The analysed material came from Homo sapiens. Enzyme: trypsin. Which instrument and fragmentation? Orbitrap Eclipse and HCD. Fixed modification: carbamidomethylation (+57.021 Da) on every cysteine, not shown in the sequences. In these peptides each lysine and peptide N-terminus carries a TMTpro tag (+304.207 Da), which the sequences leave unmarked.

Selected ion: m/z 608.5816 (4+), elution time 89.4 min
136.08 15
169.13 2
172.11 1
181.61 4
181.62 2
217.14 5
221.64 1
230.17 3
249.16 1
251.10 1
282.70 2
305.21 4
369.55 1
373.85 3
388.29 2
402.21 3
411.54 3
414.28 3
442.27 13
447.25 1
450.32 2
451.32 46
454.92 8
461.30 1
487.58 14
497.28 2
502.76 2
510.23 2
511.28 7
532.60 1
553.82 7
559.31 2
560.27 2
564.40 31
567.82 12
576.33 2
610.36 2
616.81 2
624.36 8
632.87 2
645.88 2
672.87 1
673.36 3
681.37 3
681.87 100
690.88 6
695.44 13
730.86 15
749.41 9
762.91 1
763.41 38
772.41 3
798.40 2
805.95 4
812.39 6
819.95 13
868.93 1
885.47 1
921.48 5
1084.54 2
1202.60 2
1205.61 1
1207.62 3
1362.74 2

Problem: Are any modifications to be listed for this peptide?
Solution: Yes, it has phosphorylation on S3.

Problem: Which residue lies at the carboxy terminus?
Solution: Lysine (K)

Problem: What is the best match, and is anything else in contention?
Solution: HPS[Phospho]REQLIDYLMLK
Confidence: 99%

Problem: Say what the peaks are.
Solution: 136.08 Y immonium, 221.64 b1++, 282.70 y2++, 305.21 tag ion, 373.85 b6+++, 411.54 b7+++, 414.28 a1, 442.27 b1, 447.25 b5-H3PO4++, 451.32 y1, 487.58 b9+++, 511.28 b6-H3PO4++, 560.27 b6++, 564.40 y2, 567.82 b7-H3PO4++, 616.81 b7++, 624.36 b8-H3PO4++, 681.87 b9-H3PO4++, 695.44 y3, 730.86 b9++, 763.41 b10-H3PO4++, 812.39 b10++, 819.95 b11-H3PO4++, 868.93 b11++, 885.47 b12-H3PO4++, 1362.74 b9-H3PO4

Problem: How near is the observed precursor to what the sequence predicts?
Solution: The computed m/z is 608.5821; the error is therefore -0.8 ppm.

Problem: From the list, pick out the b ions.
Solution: b1, b6, b7, b9, b10 and b11.

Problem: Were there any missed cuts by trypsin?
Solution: The count is 1, after R4.

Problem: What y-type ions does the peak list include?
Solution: y1, y2 and y3.